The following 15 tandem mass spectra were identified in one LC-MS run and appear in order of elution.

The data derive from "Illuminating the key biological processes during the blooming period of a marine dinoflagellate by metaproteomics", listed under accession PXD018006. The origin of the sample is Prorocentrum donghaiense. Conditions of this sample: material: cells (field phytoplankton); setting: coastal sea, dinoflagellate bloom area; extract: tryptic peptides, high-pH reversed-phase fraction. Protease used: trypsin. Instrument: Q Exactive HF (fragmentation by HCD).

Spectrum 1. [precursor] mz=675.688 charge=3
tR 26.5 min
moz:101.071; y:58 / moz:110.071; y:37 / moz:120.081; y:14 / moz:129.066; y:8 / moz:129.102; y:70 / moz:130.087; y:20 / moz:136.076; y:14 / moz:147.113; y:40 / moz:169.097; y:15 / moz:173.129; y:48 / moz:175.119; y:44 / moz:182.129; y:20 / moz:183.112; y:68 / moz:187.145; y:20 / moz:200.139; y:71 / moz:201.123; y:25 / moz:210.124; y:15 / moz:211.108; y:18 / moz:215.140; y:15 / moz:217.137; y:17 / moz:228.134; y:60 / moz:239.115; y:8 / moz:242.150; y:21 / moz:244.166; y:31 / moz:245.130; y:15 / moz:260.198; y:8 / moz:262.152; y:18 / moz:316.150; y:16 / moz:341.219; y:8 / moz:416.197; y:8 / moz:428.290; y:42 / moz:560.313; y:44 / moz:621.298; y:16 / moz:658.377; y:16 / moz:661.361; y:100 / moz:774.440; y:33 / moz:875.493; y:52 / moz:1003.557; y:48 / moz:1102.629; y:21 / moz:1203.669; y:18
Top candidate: QVQNNTHTVQTLTGQISR 0.99
Share of listed intensity explained: 69%
Source protein: Uncharacterized protein (PCOR1329_LOCUS70428, A0ABN9WTP4)
Observed mass: 2024.042 Da
Residues whose order the peaks leave open: Q1-V2, Q3-H7, G14-I16
Explained peaks: 175.12 (y1) | 262.15 (y2) | 560.31 (y5) | 661.36 (y6) | 774.44 (y7) | 875.49 (y8) | 1003.56 (y9) | 1102.63 (y10) | 1203.67 (y11) | 228.13 (b2) | 210.12 (b2-H2O) | 211.11 (b2-NH3) | 101.07 (a1) | 200.14 (a2) | 173.13 (internal-TV-CO) | 183.11 (internal-TV-H2O) | 187.15 (internal-TL-CO) | 201.12 (internal-TV) | 215.14 (internal-TL) | 239.12 (internal-TH) | 242.15 (internal-QI) | 110.07 (imm H)

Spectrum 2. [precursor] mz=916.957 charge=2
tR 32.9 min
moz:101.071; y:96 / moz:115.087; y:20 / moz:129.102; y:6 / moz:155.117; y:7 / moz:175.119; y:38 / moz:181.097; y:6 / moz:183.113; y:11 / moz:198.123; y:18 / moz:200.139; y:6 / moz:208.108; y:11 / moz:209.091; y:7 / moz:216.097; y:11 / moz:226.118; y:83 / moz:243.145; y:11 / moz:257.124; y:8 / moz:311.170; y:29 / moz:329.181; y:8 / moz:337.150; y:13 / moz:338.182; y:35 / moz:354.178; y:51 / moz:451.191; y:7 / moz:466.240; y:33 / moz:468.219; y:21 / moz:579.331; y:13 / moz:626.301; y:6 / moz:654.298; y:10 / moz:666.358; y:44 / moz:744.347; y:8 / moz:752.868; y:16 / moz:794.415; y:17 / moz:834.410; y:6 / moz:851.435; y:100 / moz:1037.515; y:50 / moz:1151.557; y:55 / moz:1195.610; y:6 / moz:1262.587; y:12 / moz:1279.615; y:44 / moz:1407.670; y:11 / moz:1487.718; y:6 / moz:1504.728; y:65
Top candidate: ISQPQQNWGQSLQYR 0.99
Share of listed intensity explained: 87%
Source protein: NADP-dependent oxidoreductase domain-containing protein (PCOR1329_LOCUS39893, A0ABN9TK53)
Observed mass: 1831.899 Da
Residues whose order the peaks leave open: I1-Q3, S11-L12
Explained peaks: 175.12 (y1) | 338.18 (y2) | 466.24 (y3) | 666.36 (y5) | 794.42 (y6) | 851.44 (y7) | 1037.52 (y8) | 1151.56 (y9) | 1279.62 (y10) | 1407.67 (y11) | 1504.73 (y12) | 752.87 (y12²⁺) | 329.18 (b3) | 834.41 (y7-NH3) | 1262.59 (y10-NH3) | 744.35 (y12-NH3²⁺) | 183.11 (b2-H2O) | 311.17 (b3-H2O) | 198.12 (internal-QP-CO) | 216.10 (internal-SQ) | 226.12 (internal-QP) | 257.12 (internal-QQ) | 354.18 (internal-QPQ) | 468.22 (internal-PQQN) | 654.30 (internal-PQQNW) | 101.07 (imm Q)

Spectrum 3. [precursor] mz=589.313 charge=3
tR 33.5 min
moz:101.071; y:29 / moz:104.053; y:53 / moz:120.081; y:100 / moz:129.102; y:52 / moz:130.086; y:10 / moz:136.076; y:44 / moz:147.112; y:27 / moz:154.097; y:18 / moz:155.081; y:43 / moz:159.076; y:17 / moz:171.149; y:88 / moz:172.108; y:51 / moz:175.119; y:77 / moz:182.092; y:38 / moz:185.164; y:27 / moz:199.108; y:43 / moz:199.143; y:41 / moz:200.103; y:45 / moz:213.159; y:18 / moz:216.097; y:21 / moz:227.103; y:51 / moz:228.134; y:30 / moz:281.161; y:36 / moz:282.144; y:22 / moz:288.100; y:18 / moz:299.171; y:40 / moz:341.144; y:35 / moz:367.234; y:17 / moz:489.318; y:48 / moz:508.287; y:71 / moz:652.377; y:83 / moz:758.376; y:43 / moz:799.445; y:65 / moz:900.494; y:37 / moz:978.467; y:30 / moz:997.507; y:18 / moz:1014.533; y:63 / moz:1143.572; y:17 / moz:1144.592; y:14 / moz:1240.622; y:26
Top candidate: QAVINPENTFYSVKR 0.99
Share of listed intensity explained: 71%
Observed mass: 1764.917 Da
Residues whose order the peaks leave open: Q1-A2, I4-N5, S12-K14
Explained peaks: 175.12 (y1) | 489.32 (y4) | 652.38 (y5) | 799.45 (y6) | 900.49 (y7) | 1014.53 (y8) | 1143.57 (y9) | 1240.62 (y10) | 200.10 (b2) | 299.17 (b3) | 997.51 (y8-NH3) | 182.09 (b2-H2O) | 281.16 (b3-H2O) | 282.14 (b3-NH3) | 508.29 (b5-H2O) | 101.07 (a1) | 172.11 (a2) | 185.16 (internal-VI-CO) | 199.11 (internal-PE-CO) | 213.16 (internal-VI) | 216.10 (internal-NT) | 227.10 (internal-PE) | 228.13 (internal-IN) | 341.14 (internal-NPE) | 120.08 (imm F) | 136.08 (imm Y)

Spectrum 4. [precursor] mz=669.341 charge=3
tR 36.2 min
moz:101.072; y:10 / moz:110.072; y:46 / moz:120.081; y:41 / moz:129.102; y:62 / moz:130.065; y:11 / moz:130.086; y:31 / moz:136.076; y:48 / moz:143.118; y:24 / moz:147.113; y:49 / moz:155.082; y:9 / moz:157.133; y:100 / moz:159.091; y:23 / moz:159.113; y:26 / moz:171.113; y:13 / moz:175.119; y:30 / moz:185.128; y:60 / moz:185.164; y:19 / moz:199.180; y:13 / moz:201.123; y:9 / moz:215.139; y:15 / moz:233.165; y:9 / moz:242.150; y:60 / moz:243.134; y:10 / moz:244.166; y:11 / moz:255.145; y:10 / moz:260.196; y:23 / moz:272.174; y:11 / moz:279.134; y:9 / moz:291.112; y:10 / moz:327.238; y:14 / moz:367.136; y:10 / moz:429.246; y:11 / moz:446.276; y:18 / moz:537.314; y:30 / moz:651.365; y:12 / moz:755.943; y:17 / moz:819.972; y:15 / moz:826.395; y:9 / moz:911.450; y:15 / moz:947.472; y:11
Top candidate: LAGLYDTDRGPHTYWLK 0.90
Share of listed intensity explained: 63%
Source protein: Uncharacterized protein (PCOR1329_LOCUS2118, A0ABN9PF84)
Observed mass: 2005.001 Da
Residues whose order the peaks leave open: L1-A2, Y5-Y14
Explained peaks: 147.11 (y1) | 260.20 (y2) | 446.28 (y3) | 826.40 (y13²⁺) | 911.45 (y15²⁺) | 185.13 (b2) | 242.15 (b3) | 129.10 (y1-H2O) | 130.09 (y1-NH3) | 429.25 (y3-NH3) | 157.13 (a2) | 143.12 (internal-GL-CO) | 155.08 (internal-GP) | 171.11 (internal-GL) | 110.07 (imm H) | 136.08 (imm Y) | 159.09 (imm W)

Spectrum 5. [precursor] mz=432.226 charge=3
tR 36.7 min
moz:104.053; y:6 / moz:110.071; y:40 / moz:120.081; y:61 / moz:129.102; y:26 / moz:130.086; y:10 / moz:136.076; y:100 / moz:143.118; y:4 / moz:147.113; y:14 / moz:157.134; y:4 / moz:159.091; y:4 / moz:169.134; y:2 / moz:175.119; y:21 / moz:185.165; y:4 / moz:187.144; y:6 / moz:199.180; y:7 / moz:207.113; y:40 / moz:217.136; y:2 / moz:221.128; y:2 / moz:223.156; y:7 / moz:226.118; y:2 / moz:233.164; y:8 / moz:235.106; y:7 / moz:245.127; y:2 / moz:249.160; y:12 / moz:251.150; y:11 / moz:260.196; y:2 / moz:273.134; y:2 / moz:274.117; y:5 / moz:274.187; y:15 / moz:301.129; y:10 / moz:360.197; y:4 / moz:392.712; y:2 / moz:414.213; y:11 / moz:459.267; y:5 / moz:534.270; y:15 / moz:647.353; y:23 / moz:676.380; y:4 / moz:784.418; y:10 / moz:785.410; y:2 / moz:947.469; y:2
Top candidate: AYLYHLMEVR 0.99
Share of listed intensity explained: 63%
Source protein: tRNA-guanine(15) transglycosylase-like domain-containing protein (PCOR1329_LOCUS78587, A0ABN9XTI3)
Observed mass: 1293.656 Da
Residues whose order the peaks leave open: A1-Y2, M7-E8
Explained peaks: 175.12 (y1) | 274.19 (y2) | 534.27 (y4) | 647.35 (y5) | 784.42 (y6) | 392.71 (y6²⁺) | 947.47 (y7) | 235.11 (b2) | 207.11 (a2) | 223.16 (internal-HL-CO) | 251.15 (internal-HL) | 273.13 (internal-YH-CO) | 301.13 (internal-YH) | 414.21 (internal-LYH) | 104.05 (imm M) | 110.07 (imm H) | 136.08 (imm Y)

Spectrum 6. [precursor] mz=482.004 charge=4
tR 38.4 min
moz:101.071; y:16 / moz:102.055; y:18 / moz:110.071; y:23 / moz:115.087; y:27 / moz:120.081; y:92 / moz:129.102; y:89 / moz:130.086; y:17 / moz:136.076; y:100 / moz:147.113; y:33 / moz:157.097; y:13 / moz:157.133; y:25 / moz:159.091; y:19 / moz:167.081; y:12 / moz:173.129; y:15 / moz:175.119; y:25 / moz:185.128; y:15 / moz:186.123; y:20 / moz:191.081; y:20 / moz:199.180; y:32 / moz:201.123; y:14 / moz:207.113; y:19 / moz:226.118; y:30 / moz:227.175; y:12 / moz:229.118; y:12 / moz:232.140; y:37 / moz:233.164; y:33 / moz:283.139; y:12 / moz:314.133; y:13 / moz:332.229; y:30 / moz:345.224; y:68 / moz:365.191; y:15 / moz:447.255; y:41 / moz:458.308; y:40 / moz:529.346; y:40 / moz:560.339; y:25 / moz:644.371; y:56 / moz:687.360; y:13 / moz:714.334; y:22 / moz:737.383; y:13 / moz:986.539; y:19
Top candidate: YWNHLPQPSELLDGKK 0.90
Share of listed intensity explained: 39%
Observed mass: 1923.987 Da
Residues whose order the peaks leave open: Y1-L5, P6-L11, G14-K15
Explained peaks: 147.11 (y1) | 332.23 (y3) | 447.26 (y4) | 560.34 (y5) | 714.33 (b5) | 129.10 (y1-H2O) | 130.09 (y1-NH3) | 314.13 (internal-PSE) | 365.19 (internal-NHL) | 101.07 (imm Q) | 102.06 (imm E) | 110.07 (imm H) | 136.08 (imm Y) | 159.09 (imm W)

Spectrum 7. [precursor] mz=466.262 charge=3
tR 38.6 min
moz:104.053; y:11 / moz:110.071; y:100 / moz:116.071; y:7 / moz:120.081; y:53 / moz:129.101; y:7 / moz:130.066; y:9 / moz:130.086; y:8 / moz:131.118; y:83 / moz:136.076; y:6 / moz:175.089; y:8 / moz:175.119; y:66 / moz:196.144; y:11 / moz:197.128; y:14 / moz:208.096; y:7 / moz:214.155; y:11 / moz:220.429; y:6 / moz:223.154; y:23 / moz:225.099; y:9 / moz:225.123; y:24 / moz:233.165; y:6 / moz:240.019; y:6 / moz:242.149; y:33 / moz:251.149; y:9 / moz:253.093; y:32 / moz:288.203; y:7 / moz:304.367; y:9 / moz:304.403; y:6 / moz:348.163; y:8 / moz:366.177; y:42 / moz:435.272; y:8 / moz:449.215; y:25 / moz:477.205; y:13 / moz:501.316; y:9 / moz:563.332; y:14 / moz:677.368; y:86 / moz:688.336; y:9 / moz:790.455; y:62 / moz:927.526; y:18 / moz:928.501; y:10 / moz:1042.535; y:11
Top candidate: LQIDHINQFLR 0.99
Share of listed intensity explained: 69%
Source protein: Calpain catalytic domain-containing protein (PCOR1329_LOCUS64705, A0ABN9W7A1)
Observed mass: 1395.764 Da
Residues whose order the peaks leave open: L1-Q2
Explained peaks: 175.12 (y1) | 288.20 (y2) | 435.27 (y3) | 563.33 (y4) | 677.37 (y5) | 790.46 (y6) | 927.53 (y7) | 1042.54 (y8) | 242.15 (b2) | 225.12 (b2-NH3) | 214.16 (a2) | 223.15 (internal-HI-CO) | 225.10 (internal-DH-CO) | 251.15 (internal-HI) | 253.09 (internal-DH) | 366.18 (internal-IDH) | 110.07 (imm H) | 120.08 (imm F)

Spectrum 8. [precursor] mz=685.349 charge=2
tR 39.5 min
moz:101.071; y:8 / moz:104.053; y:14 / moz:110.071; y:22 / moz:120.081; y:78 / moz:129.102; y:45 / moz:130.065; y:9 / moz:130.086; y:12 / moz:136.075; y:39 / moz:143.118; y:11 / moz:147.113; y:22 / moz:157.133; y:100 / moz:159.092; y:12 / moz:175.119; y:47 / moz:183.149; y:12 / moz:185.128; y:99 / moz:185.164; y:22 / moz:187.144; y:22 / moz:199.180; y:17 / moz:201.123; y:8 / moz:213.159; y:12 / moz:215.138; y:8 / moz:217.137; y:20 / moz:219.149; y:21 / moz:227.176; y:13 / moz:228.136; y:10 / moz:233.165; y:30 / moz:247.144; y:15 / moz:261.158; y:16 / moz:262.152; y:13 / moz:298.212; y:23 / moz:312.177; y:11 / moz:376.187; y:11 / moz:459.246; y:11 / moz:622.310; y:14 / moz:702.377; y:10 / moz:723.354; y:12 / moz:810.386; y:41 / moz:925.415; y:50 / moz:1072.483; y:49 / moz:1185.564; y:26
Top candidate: AILFDSTYFHR 0.99
Share of listed intensity explained: 70%
Observed mass: 1368.683 Da
Residues whose order the peaks leave open: A1-I2
Explained peaks: 175.12 (y1) | 312.18 (y2) | 459.25 (y3) | 622.31 (y4) | 723.35 (y5) | 810.39 (y6) | 925.42 (y7) | 1072.48 (y8) | 1185.56 (y9) | 185.13 (b2) | 298.21 (b3) | 157.13 (a2) | 199.18 (internal-IL-CO) | 227.18 (internal-IL) | 233.17 (internal-LF-CO) | 261.16 (internal-LF) | 376.19 (internal-LFD) | 110.07 (imm H) | 120.08 (imm F) | 136.08 (imm Y)

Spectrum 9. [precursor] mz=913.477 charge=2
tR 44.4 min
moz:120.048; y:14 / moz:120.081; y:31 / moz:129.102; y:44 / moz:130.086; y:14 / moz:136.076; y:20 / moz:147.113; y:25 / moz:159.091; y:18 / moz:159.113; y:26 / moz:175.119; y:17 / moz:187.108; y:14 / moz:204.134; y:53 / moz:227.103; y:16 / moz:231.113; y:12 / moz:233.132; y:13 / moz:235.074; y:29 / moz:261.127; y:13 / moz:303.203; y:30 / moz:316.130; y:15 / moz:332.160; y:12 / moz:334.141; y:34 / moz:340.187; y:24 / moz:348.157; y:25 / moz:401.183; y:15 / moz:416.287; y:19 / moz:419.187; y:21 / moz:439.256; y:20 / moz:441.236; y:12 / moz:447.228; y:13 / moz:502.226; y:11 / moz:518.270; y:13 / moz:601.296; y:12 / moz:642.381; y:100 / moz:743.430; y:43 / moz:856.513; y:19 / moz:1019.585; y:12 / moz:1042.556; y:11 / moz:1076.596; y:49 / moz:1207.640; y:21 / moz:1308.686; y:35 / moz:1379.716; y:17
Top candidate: VSM(ox)LATMGYITPELVGK 0.99
Share of listed intensity explained: 82%
Observed mass: 1824.939 Da
Residues whose order the peaks leave open: V1-S2, P12-E13
Explained peaks: 147.11 (y1) | 204.13 (y2) | 303.20 (y3) | 416.29 (y4) | 642.38 (y6) | 743.43 (y7) | 856.51 (y8) | 1019.59 (y9) | 1076.60 (y10) | 1207.64 (y11) | 1308.69 (y12) | 1379.72 (y13) | 187.11 (b2) | 334.14 (b3) | 447.23 (b4) | 129.10 (y1-H2O) | 130.09 (y1-NH3) | 316.13 (b3-H2O) | 601.30 (b6-H2O) | 159.11 (a2) | 227.10 (internal-PE) | 233.13 (internal-M(ox)L-CO) | 235.07 (internal-SM(ox)) | 261.13 (internal-M(ox)L) | 340.19 (internal-PEL) | 348.16 (internal-SM(ox)L) | 439.26 (internal-PELV) | 441.24 (internal-ITPE) | 136.08 (imm Y)

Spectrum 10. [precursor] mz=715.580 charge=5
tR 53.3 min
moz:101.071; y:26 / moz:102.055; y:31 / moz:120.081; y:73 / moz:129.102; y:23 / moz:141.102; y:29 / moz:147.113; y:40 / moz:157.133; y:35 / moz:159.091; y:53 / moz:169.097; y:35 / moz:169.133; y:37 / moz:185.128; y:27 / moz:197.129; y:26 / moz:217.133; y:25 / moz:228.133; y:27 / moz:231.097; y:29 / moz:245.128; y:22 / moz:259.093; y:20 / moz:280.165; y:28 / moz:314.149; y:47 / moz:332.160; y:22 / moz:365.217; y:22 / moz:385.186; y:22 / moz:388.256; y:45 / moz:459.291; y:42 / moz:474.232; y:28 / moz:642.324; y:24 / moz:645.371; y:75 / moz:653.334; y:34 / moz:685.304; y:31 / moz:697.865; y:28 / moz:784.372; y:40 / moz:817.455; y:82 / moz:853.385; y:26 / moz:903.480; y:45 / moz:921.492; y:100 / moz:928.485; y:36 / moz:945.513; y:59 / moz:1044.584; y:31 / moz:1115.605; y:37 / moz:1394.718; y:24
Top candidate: IFLHHSSVPFSAAPAPVTEEEVIAVQTAWAGAIK 0.90
Share of listed intensity explained: 88%
Source protein: Phosphoribosyl-AMP cyclohydrolase (PCOR1329_LOCUS21886, A0ABN9RNZ8)
Observed mass: 3572.864 Da
Residues whose order the peaks leave open: I1-V8, P9-A13, P14-A24, T27-A28, G31-I33
Explained peaks: 147.11 (y1) | 388.26 (y4) | 459.29 (y5) | 645.37 (y6) | 817.46 (y8) | 945.51 (y9) | 1044.58 (y10) | 921.49 (b8) | 1394.72 (b13) | 697.87 (b13²⁺) | 129.10 (y1-H2O) | 928.49 (y9-NH3) | 903.48 (b8-H2O) | 653.33 (b12-H2O²⁺) | 141.10 (internal-AP-CO) | 157.13 (internal-IA-CO) | 169.10 (internal-AP) | 169.13 (internal-VP-CO) | 185.13 (internal-IA) | 197.13 (internal-VP) | 217.13 (internal-PF-CO) | 228.13 (internal-VQ) | 231.10 (internal-TE) | 245.13 (internal-PF) | 259.09 (internal-EE) | 314.15 (internal-PFS-H2O) | 332.16 (internal-PFS) | 365.22 (internal-PAPV) | 474.23 (internal-PFSAA) | 685.30 (internal-PVTEEE) | 101.07 (imm Q) | 102.06 (imm E) | 120.08 (imm F) | 159.09 (imm W)

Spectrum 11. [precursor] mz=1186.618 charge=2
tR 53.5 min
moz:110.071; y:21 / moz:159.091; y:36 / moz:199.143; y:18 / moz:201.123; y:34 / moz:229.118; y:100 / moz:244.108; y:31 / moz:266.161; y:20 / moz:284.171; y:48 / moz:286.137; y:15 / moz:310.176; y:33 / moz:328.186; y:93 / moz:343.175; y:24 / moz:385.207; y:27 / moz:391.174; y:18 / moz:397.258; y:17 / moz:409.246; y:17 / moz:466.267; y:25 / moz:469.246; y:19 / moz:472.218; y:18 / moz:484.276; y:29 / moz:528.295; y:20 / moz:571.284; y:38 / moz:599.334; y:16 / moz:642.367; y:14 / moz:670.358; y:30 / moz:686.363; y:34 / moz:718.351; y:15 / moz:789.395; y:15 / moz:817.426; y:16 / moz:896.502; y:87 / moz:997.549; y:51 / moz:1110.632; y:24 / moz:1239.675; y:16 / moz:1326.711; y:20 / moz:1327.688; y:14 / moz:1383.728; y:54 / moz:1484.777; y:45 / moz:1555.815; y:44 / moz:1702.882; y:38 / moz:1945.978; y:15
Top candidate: EVVVGWFATGSEITPISAMIHK 0.99
Share of listed intensity explained: 86%
Source protein: MPN domain-containing protein (PCOR1329_LOCUS75636, A0ABN9XGP5)
Observed mass: 2371.221 Da
Residues whose order the peaks leave open: E1-V2, P15-I16, H21-K22
Explained peaks: 284.17 (y2) | 397.26 (y3) | 528.30 (y4) | 599.33 (y5) | 686.36 (y6) | 896.50 (y8) | 997.55 (y9) | 1110.63 (y10) | 1239.68 (y11) | 1326.71 (y12) | 1383.73 (y13) | 1484.78 (y14) | 1555.82 (y15) | 1702.88 (y16) | 1945.98 (y18) | 229.12 (b2) | 328.19 (b3) | 484.28 (b5) | 670.36 (b6) | 817.43 (b7) | 266.16 (y2-H2O) | 310.18 (b3-H2O) | 409.25 (b4-H2O) | 466.27 (b5-H2O) | 201.12 (a2) | 199.14 (internal-VV) | 244.11 (internal-GW) | 343.18 (internal-VGW) | 391.17 (internal-GWF) | 110.07 (imm H) | 159.09 (imm W)

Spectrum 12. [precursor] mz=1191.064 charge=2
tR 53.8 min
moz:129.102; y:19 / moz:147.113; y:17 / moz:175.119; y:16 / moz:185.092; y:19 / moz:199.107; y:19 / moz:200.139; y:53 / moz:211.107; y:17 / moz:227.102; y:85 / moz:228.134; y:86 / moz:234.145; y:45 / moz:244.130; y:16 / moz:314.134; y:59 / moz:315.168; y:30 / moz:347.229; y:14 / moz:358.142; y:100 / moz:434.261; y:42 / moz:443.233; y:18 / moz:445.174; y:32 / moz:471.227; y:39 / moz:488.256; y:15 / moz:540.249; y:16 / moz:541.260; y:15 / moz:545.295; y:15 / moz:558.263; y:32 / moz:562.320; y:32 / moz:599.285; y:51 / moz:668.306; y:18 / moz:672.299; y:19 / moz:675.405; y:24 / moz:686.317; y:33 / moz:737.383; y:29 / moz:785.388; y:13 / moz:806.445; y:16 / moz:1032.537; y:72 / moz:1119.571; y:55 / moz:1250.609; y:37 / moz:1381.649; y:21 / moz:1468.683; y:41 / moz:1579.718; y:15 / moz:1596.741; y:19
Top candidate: NISPEMLQSMMSPEMLQSISK 0.99
Share of listed intensity explained: 88%
Source protein: STI1 domain-containing protein (PCOR1329_LOCUS61570, A0ABN9VVB3)
Observed mass: 2380.113 Da
Residues whose order the peaks leave open: N1-I2, P4-E5, P13-E14
Explained peaks: 147.11 (y1) | 234.15 (y2) | 347.23 (y3) | 434.26 (y4) | 562.32 (y5) | 675.41 (y6) | 806.45 (y7) | 1032.54 (y9) | 1119.57 (y10) | 1250.61 (y11) | 1381.65 (y12) | 1468.68 (y13) | 1596.74 (y14) | 228.13 (b2) | 315.17 (b3) | 541.26 (b5) | 672.30 (b6) | 785.39 (b7) | 129.10 (y1-H2O) | 545.30 (y5-NH3) | 1579.72 (y14-NH3) | 211.11 (b2-NH3) | 200.14 (a2) | 185.09 (internal-SP) | 199.11 (internal-PE-CO) | 227.10 (internal-PE) | 314.13 (internal-SPE) | 358.14 (internal-PEM) | 445.17 (internal-SPEM) | 471.23 (internal-PEML) | 599.29 (internal-PEMLQ) | 686.32 (internal-PEMLQS)

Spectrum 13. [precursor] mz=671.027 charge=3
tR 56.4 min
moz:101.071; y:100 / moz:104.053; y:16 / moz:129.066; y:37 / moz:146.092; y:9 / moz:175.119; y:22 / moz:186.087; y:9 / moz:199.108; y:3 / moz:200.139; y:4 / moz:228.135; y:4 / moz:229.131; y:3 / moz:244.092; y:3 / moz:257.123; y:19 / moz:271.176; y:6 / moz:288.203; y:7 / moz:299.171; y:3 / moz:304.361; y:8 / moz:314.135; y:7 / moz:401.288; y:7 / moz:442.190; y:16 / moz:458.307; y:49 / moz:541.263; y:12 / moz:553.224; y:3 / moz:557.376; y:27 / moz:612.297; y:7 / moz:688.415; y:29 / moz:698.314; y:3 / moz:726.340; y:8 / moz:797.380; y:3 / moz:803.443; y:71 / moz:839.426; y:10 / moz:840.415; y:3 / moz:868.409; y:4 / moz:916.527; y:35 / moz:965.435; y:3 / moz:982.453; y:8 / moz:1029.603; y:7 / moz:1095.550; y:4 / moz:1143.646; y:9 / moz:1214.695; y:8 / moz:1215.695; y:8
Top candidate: GAQPTDQVANLLDMVGLIR 0.99
Share of listed intensity explained: 94%
Source protein: Uncharacterized protein (PCOR1329_LOCUS2833, A0ABN9PKG0)
Observed mass: 2010.059 Da
Residues whose order the peaks leave open: G1-A2, P4-Q7
Explained peaks: 175.12 (y1) | 288.20 (y2) | 401.29 (y3) | 458.31 (y4) | 557.38 (y5) | 688.42 (y6) | 803.44 (y7) | 916.53 (y8) | 1029.60 (y9) | 1143.65 (y10) | 1214.70 (y11) | 129.07 (b2) | 257.12 (b3) | 698.31 (b7) | 797.38 (b8) | 868.41 (b9) | 982.45 (b10) | 1095.55 (b11) | 271.18 (y2-NH3) | 553.22 (b6-NH3) | 965.44 (b10-NH3) | 101.07 (a2) | 229.13 (a3) | 840.42 (a9) | 186.09 (internal-AN) | 199.11 (internal-PT) | 200.14 (internal-QV-CO) | 228.14 (internal-QV) | 244.09 (internal-DQ) | 299.17 (internal-QVA) | 314.14 (internal-PTD) | 442.19 (internal-QPTD) | 541.26 (internal-PTDQV) | 612.30 (internal-PTDQVA) | 104.05 (imm M) | 1215.70 (y11 isotope)

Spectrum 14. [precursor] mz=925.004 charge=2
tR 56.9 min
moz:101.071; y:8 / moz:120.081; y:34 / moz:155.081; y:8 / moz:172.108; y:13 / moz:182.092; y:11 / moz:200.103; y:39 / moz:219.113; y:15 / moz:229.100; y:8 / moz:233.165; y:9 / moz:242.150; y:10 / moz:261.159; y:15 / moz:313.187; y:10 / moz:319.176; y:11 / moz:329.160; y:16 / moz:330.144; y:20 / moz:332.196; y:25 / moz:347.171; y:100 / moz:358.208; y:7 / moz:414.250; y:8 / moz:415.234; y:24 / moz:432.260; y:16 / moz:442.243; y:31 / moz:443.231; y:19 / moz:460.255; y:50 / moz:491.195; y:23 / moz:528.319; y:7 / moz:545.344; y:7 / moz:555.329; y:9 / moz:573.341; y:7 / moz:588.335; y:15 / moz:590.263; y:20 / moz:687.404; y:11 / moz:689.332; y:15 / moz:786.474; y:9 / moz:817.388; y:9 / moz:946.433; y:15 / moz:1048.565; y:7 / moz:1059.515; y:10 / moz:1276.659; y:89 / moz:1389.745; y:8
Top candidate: QAFLIPMFDVVQELAK 0.99
Share of listed intensity explained: 85%
Source protein: Cytokinin riboside 5'-monophosphate phosphoribohydrolase (PCOR1329_LOCUS72381, A0ABN9X0Q8)
Observed mass: 1847.993 Da
Residues whose order the peaks leave open: Q1-A2, P6-M7, F8-D9, Q12-K16
Explained peaks: 588.34 (y5) | 687.40 (y6) | 786.47 (y7) | 1048.57 (y9) | 1276.66 (y11) | 200.10 (b2) | 347.17 (b3) | 460.26 (b4) | 573.34 (b5) | 182.09 (b2-H2O) | 329.16 (b3-H2O) | 330.14 (b3-NH3) | 442.24 (b4-H2O) | 443.23 (b4-NH3) | 555.33 (b5-H2O) | 101.07 (a1) | 172.11 (a2) | 319.18 (a3) | 432.26 (a4) | 545.34 (a5) | 219.11 (internal-AF) | 229.10 (internal-PM) | 233.17 (internal-FL-CO) | 261.16 (internal-FL) | 332.20 (internal-AFL) | 491.20 (internal-PMFD) | 590.26 (internal-PMFDV) | 689.33 (internal-PMFDVV) | 120.08 (imm F)

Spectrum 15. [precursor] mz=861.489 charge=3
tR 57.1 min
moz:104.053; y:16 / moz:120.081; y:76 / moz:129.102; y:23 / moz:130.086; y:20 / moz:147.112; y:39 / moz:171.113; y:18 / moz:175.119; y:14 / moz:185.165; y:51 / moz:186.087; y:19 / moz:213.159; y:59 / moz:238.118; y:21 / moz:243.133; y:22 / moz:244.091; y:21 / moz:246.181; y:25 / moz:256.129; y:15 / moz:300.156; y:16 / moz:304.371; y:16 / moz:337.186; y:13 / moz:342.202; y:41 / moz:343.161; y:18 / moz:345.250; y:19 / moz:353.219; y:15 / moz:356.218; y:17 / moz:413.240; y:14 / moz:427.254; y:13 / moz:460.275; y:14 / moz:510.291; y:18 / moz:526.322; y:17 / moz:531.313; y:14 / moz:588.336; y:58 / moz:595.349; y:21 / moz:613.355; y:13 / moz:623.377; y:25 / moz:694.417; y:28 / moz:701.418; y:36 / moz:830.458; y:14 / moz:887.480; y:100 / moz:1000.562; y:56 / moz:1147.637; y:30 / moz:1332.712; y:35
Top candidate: VLELASVLAGPTVGQFLGELGADVVK 0.99
Share of listed intensity explained: 89%
Source protein: Formyl-CoA transferase (PCOR1329_LOCUS82748, A0ABN9Y5N3)
Observed mass: 2581.445 Da
Residues whose order the peaks leave open: V1-L2, L4-A5, V7-V13, G14-Q15
Explained peaks: 147.11 (y1) | 246.18 (y2) | 345.25 (y3) | 460.28 (y4) | 531.31 (y5) | 588.34 (y6) | 701.42 (y7) | 830.46 (y8) | 887.48 (y9) | 1000.56 (y10) | 1147.64 (y11) | 1332.71 (y13) | 213.16 (b2) | 342.20 (b3) | 526.32 (b5) | 613.36 (b6) | 129.10 (y1-H2O) | 130.09 (y1-NH3) | 595.35 (b6-H2O) | 694.42 (b7-H2O) | 185.17 (a2) | 171.11 (internal-LG) | 186.09 (internal-GQ) | 238.12 (internal-GPT-H2O) | 243.13 (internal-LE) | 244.09 (internal-GAD) | 256.13 (internal-GPT) | 300.16 (internal-LGE) | 343.16 (internal-GADV) | 356.22 (internal-LEL) | 413.24 (internal-LGEL) | 427.25 (internal-LELA) | 120.08 (imm F)